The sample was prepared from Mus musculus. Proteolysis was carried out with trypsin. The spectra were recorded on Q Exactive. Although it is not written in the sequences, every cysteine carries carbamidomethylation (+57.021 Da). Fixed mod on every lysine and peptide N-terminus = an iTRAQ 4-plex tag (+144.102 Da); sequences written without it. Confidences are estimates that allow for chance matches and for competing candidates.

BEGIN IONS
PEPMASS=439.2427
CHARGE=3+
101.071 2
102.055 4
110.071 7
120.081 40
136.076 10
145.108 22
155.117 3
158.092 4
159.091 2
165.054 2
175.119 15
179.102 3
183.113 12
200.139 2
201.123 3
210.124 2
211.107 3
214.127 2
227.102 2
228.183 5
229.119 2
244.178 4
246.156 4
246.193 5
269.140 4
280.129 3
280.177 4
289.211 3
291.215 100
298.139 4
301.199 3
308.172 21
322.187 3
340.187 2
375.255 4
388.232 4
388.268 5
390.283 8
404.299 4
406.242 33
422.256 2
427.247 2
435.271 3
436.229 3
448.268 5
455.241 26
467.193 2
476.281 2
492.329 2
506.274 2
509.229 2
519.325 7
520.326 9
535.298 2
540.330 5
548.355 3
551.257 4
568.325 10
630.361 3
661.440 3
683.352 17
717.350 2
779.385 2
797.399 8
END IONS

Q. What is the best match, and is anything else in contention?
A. YFLDNLDK, very strong

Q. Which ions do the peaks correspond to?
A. 120.081 immonium F | 136.076 immonium Y | 145.108 cleaved tag | 201.123 internal LD-CO | 229.119 internal LD | 280.177 a1+ | 291.215 y1+ | 308.172 b1+ | 388.232 y2-H2O+ | 406.242 y2+ | 427.247 a2+ | 455.241 b2+ | 519.325 y3+ | 540.330 a3+ | 568.325 b3+ | 683.352 b4+ | 779.385 b5-H2O+ | 797.399 b5+